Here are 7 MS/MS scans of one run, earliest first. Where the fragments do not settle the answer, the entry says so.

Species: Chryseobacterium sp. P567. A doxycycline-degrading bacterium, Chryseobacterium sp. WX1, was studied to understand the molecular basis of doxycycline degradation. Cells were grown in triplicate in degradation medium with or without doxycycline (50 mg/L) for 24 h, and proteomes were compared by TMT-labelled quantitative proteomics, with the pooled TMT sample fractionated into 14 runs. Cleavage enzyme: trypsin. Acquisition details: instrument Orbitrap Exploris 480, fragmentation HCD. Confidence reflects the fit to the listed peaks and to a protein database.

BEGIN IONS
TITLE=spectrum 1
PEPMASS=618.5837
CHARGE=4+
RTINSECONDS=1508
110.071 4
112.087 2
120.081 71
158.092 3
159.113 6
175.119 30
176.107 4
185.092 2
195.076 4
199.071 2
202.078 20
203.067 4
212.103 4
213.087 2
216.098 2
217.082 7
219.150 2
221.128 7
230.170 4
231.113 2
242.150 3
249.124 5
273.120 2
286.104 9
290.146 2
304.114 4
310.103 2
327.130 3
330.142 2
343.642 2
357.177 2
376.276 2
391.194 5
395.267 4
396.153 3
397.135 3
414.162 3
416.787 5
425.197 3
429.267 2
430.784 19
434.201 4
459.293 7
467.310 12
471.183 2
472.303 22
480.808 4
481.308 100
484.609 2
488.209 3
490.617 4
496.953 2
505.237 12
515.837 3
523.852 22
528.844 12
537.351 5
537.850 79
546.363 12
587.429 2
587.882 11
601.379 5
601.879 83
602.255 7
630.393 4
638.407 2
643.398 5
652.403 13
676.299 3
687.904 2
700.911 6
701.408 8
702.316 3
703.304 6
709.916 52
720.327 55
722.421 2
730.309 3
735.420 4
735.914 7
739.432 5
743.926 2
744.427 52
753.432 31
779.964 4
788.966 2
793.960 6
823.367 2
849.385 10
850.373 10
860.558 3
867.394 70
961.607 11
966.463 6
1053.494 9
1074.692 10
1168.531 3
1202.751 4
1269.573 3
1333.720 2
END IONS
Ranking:
#1 [TMT6plex]-K[TMT6plex]TTATIQTDSVFTNNTDR | 0.99
Theoretical neutral mass: 2470.3069 Da; Termini: one end was not made by the enzyme
Annotated peaks:
| m/z | ion |
|---|---|
| 112.087 | imm R-NH3 |
| 120.081 | imm F |
| 158.092 | y1-NH3 |
| 175.119 | y1 |
| 199.071 | int TD-H2O |
| 203.067 | int DS |
| 216.098 | int TN |
| 217.082 | int TD |
| 221.128 | int FT-CO |
| 230.170 | cleaved tag |
| 231.113 | int FT-H2O |
| 242.150 | int IQ |
| 249.124 | int FT |
| 273.120 | y2-NH3 |
| 286.104 | int TDS-H2O |
| 290.146 | y2 |
| 304.114 | int TDS |
| 330.142 | int TNN |
| 391.194 | y3 |
| 395.267 | b3^2 |
| 425.197 | y7-H2O^2 |
| 430.784 | b4^2 |
| 434.201 | y7^2 |
| 472.303 | b5-H2O^2 |
| 481.308 | b5^2 |
| 488.209 | y4-NH3 |
| 505.237 | y4 |
| 528.844 | b6-H2O^2 |
| 537.850 | b6^2 |
| 587.429 | b1 |
| 601.879 | b7^2 |
| 602.255 | y5-NH3 |
| 643.398 | b8-H2O^2 |
| 652.403 | b8^2 |
| 700.911 | b9-H2O^2 |
| 701.408 | b9-NH3^2 |
| 702.316 | y6-H2O |
| 703.304 | y6-NH3 |
| 709.916 | b9^2 |
| 720.327 | y6 |
| 744.427 | b10-H2O^2 |
| 753.432 | b10^2 |
| 793.960 | b11-H2O^2 |
| 849.385 | y7-H2O |
| 850.373 | y7-NH3 |
| 860.558 | b4 |
| 867.394 | y7 |
| 961.607 | b5 |
| 966.463 | y8 |
| 1053.494 | y9 |
| 1074.692 | b6 |
| 1168.531 | y10 |
| 1202.751 | b7 |
| 1269.573 | y11 |

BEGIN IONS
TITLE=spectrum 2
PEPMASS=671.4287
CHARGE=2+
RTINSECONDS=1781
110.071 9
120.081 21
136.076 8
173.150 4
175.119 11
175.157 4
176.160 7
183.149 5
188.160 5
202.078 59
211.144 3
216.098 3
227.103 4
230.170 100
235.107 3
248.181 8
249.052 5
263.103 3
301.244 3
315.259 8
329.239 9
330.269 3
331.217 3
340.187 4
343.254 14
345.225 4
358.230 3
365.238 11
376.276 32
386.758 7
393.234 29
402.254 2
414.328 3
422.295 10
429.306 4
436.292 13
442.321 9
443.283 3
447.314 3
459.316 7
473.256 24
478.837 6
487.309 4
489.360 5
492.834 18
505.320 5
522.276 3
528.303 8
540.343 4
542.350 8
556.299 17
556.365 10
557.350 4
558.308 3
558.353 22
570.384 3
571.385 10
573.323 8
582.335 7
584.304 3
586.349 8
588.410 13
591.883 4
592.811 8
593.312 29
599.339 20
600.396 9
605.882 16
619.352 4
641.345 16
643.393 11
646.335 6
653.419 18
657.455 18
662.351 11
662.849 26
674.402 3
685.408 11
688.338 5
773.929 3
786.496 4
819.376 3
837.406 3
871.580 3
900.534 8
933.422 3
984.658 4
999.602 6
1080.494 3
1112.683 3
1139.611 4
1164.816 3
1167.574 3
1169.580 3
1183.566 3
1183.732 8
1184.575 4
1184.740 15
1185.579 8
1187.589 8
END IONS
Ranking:
#1 [TMT6plex]-LVNEPALK[TMT6plex] | 0.70
Annotated peaks:
| m/z | ion |
|---|---|
| 230.170 | cleaved tag |
| 315.259 | a1 |
| 343.254 | b1 |
| 376.276 | y1 |
| 414.328 | a2 |
| 442.321 | b2 |
| 489.360 | y2 |
| 556.365 | b3 |
| 657.455 | y4 |
| 685.408 | b4 |
| 786.496 | y5 |
| 900.534 | y6 |
| 999.602 | y7 |

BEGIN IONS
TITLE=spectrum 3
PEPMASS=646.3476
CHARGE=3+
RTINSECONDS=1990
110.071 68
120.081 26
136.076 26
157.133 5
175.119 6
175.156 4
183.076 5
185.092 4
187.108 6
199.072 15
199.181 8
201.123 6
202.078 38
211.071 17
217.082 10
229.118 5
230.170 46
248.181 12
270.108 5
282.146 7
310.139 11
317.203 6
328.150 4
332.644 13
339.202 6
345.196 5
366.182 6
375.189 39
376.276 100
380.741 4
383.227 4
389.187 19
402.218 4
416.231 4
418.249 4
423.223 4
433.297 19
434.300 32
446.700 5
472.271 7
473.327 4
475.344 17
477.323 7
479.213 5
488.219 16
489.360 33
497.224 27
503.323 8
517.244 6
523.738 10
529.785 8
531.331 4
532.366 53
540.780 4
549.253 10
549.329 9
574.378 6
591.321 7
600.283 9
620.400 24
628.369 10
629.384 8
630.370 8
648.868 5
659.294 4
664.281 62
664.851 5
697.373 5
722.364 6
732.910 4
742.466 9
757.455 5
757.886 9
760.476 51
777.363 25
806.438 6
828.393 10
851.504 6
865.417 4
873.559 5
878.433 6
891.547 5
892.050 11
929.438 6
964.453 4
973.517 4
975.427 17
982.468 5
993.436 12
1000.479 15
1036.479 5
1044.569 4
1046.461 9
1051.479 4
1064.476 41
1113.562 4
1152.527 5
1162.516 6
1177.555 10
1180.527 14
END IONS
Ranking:
#1 [TMT6plex]-DGM[Oxidation]DIDTAILN[Deamidated]GVK[TMT6plex] | 0.90
Theoretical neutral mass: 1936.0229 Da
Annotated peaks:
| m/z | ion |
|---|---|
| 230.170 | cleaved tag |
| 317.203 | a1 |
| 345.196 | b1 |
| 376.276 | y1 |
| 380.741 | y5^2 |
| 402.218 | b2 |
| 475.344 | y2 |
| 532.366 | y3 |
| 549.253 | b3 |
| 600.283 | b4-CH4SO |
| 629.384 | y4-H2O |
| 630.370 | y4-NH3 |
| 664.281 | b4 |
| 760.476 | y5 |
| 777.363 | b5 |
| 828.393 | b6-CH4SO |
| 873.559 | y6 |
| 929.438 | b7-CH4SO |
| 975.427 | b7-H2O |
| 993.436 | b7 |
| 1000.479 | b8-CH4SO |
| 1036.479 | a8 |
| 1046.461 | b8-H2O |
| 1064.476 | b8 |
| 1113.562 | b9-CH4SO |
| 1177.555 | b9 |

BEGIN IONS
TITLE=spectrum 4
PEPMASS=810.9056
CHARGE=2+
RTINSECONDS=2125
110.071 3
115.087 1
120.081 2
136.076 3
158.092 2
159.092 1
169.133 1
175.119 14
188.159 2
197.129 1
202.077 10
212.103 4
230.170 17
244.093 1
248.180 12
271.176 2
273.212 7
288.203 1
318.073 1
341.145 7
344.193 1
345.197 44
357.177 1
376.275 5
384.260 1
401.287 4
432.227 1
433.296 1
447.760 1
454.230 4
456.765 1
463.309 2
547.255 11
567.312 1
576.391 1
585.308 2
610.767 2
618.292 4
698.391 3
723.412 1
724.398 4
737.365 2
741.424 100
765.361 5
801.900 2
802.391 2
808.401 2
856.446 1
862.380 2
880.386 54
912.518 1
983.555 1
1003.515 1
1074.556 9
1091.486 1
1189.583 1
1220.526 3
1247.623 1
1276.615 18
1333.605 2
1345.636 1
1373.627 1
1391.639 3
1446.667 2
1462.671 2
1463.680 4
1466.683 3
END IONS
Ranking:
#1 [TMT6plex]-N[Deamidated]SDAFDPNELLR | 0.99
Theoretical neutral mass: 1619.7994 Da
Annotated peaks:
| m/z | ion |
|---|---|
| 120.081 | imm F |
| 158.092 | y1-NH3 |
| 175.119 | y1 |
| 212.103 | int PN |
| 230.170 | cleaved tag |
| 244.093 | int NE |
| 271.176 | y2-NH3 |
| 288.203 | y2 |
| 341.145 | int PNE |
| 345.197 | b1 |
| 357.177 | int NEL |
| 384.260 | y3-NH3 |
| 401.287 | y3 |
| 432.227 | b2 |
| 454.230 | int PNEL |
| 547.255 | b3 |
| 567.312 | int PNELL |
| 618.292 | b4 |
| 723.412 | y6-H2O |
| 724.398 | y6-NH3 |
| 737.365 | a5 |
| 741.424 | y6 |
| 765.361 | b5 |
| 801.900 | parent-H2O^2 |
| 802.391 | parent-NH3^2 |
| 856.446 | y7 |
| 862.380 | b6-H2O |
| 880.386 | b6 |
| 1003.515 | y8 |
| 1074.556 | y9 |
| 1091.486 | b8 |
| 1189.583 | y10 |
| 1220.526 | b9 |
| 1276.615 | y11 |
| 1333.605 | b10 |

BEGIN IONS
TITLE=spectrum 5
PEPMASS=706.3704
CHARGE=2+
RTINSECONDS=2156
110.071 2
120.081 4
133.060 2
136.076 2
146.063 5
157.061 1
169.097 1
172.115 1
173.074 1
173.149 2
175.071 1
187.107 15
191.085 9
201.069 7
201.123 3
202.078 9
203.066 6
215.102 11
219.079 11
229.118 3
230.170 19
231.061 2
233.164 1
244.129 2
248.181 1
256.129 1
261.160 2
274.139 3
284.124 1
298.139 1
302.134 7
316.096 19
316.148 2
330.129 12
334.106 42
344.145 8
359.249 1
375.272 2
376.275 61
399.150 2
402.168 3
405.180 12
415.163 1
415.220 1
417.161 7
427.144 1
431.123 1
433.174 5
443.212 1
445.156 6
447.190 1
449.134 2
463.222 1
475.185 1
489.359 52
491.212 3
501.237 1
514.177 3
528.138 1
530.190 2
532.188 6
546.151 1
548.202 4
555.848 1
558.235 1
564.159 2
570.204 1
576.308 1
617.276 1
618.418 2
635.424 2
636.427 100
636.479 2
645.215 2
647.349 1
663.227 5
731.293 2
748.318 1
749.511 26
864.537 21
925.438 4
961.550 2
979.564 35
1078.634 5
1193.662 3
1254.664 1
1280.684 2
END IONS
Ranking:
#1 MSDVDDIFLK[TMT6plex] | 0.99
Theoretical neutral mass: 1410.7268 Da
Annotated peaks:
| m/z | ion |
|---|---|
| 120.081 | imm F |
| 175.071 | int SD-CO |
| 187.107 | int DV-CO |
| 191.085 | a2 |
| 201.069 | b2-H2O |
| 201.123 | int DI-CO |
| 203.066 | int SD |
| 215.102 | int DV |
| 219.079 | b2 |
| 229.118 | int DI |
| 230.170 | cleaved tag |
| 231.061 | int DD |
| 233.164 | int IF-CO |
| 261.160 | int IF |
| 284.124 | int SDV-H2O |
| 302.134 | int SDV |
| 316.096 | b3-H2O |
| 330.129 | int DVD |
| 334.106 | b3 |
| 344.145 | int DDI |
| 359.249 | y1-NH3 |
| 376.275 | y1 |
| 405.180 | a4 |
| 415.163 | b4-H2O |
| 417.161 | int SDVD |
| 433.174 | b4 |
| 443.212 | int VDDI |
| 445.156 | int DVDD |
| 489.359 | y2 |
| 491.212 | int DDIF |
| 530.190 | b5-H2O |
| 548.202 | b5 |
| 618.418 | y3-H2O |
| 636.427 | y3 |
| 645.215 | b6-H2O |
| 663.227 | b6 |
| 749.511 | y4 |
| 864.537 | y5 |
| 961.550 | y6-H2O |
| 979.564 | y6 |
| 1078.634 | y7 |
| 1193.662 | y8 |
| 1280.684 | y9 |

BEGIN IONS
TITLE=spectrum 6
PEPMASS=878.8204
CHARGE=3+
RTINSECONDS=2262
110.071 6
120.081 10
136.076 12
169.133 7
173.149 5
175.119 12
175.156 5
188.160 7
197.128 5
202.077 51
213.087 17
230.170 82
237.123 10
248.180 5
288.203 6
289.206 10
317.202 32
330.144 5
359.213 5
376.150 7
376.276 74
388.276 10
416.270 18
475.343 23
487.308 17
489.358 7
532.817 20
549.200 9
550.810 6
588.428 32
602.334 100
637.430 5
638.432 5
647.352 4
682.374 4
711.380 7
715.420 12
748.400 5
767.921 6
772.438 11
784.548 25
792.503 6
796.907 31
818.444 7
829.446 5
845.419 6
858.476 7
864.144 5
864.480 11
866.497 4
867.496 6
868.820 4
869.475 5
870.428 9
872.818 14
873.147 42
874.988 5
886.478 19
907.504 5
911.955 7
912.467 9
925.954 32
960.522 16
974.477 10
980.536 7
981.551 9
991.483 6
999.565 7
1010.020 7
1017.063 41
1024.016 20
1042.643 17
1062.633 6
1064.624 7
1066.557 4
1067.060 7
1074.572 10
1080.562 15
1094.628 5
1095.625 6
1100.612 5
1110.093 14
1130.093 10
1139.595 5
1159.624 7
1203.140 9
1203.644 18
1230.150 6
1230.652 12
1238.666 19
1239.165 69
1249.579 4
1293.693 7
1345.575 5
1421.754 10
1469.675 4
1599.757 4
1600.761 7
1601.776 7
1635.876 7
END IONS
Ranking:
#1 [TMT6plex]-SVADIGNITIQNDSGNPVLVK[TMT6plex] + a sodium ion in place of a proton (+21.982 Da) (site open) | 0.90
Annotated peaks:
| m/z | ion |
|---|---|
| 169.133 | int PV-CO |
| 197.128 | int PV |
| 230.170 | cleaved tag |
| 289.206 | a1 |
| 317.202 | b1 |
| 376.276 | y1 |
| 388.276 | a2 |
| 416.270 | b2 |
| 475.343 | y2 |
| 487.308 | b3 |
| 588.428 | y3 |
| 602.334 | b4 |
| 647.352 | y10^2 |
| 711.380 | y11^2 |
| 715.420 | b5 |
| 767.921 | y12^2 |
| 772.438 | b6 |
| 784.548 | y5 |
| 818.444 | y13^2 |
| 872.818 | parent-H2O^3 |
| 873.147 | parent-NH3^3 |
| 874.988 | y14^2 |
| 886.478 | b7 |
| 960.522 | y16^2 |
| 981.551 | b8-H2O |
| 999.565 | b8 |
| 1017.063 | y17^2 |
| 1042.643 | y8 |
| 1074.572 | y18^2 |
| 1100.612 | b9 |
| 1110.093 | y19^2 |
| 1159.624 | y20^2 |
| 1293.693 | y10 |
| 1421.754 | y11 |
| 1635.876 | y13 |

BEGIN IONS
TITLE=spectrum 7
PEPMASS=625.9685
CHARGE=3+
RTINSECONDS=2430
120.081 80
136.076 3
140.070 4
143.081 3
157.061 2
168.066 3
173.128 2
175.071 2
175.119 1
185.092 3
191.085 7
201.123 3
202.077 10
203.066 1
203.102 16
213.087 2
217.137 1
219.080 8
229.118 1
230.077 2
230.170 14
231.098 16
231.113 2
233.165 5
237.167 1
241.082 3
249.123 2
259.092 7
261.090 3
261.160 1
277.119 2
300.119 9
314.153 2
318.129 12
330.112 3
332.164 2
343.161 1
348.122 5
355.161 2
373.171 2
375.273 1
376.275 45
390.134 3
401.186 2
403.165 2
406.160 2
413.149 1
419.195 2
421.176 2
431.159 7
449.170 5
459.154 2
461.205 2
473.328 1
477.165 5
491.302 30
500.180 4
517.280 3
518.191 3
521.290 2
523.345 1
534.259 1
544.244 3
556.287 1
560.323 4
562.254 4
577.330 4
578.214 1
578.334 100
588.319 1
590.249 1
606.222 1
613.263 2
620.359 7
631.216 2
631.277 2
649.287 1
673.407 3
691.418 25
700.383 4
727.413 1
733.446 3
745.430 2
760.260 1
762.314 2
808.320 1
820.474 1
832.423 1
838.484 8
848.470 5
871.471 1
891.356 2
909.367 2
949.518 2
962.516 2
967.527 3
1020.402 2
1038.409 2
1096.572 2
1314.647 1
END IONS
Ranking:
#1 TESMISMEEFLSDK[TMT6plex] | 0.99
Theoretical neutral mass: 1874.8845 Da
Annotated peaks:
| m/z | ion |
|---|---|
| 120.081 | imm F |
| 173.128 | int IS-CO |
| 175.071 | int SD-CO |
| 191.085 | int SM-CO |
| 201.123 | int IS |
| 203.066 | int SD |
| 203.102 | a2 |
| 213.087 | b2-H2O |
| 219.080 | int SM |
| 230.170 | cleaved tag |
| 231.098 | b2 |
| 233.165 | int FL-CO |
| 241.082 | int EE-H2O |
| 249.123 | int EF-CO |
| 259.092 | int EE |
| 261.090 | int ME |
| 261.160 | int FL |
| 277.119 | int EF |
| 300.119 | b3-H2O |
| 314.153 | int SMI-H2O |
| 318.129 | b3 |
| 330.112 | int ESM-H2O |
| 332.164 | int SMI |
| 348.122 | int ESM |
| 376.275 | y1 |
| 390.134 | int MEE |
| 406.160 | int EEF |
| 419.195 | int SMIS |
| 421.176 | a4 |
| 431.159 | b4-H2O |
| 449.170 | b4 |
| 461.205 | int ESMI |
| 477.165 | int SMEE |
| 491.302 | y2 |
| 534.259 | a5 |
| 544.244 | b5-H2O |
| 560.323 | y3-H2O |
| 562.254 | b5 |
| 578.334 | y3 |
| 631.277 | b6-H2O |
| 649.287 | b6 |
| 673.407 | y4-H2O |
| 691.418 | y4 |
| 762.314 | b7-H2O |
| 820.474 | y5-H2O |
| 838.484 | y5 |
| 891.356 | b8-H2O |
| 909.367 | b8 |
| 949.518 | y6-H2O |
| 967.527 | y6 |
| 1020.402 | b9-H2O |
| 1038.409 | b9 |
| 1096.572 | y7 |
| 1314.647 | y9 |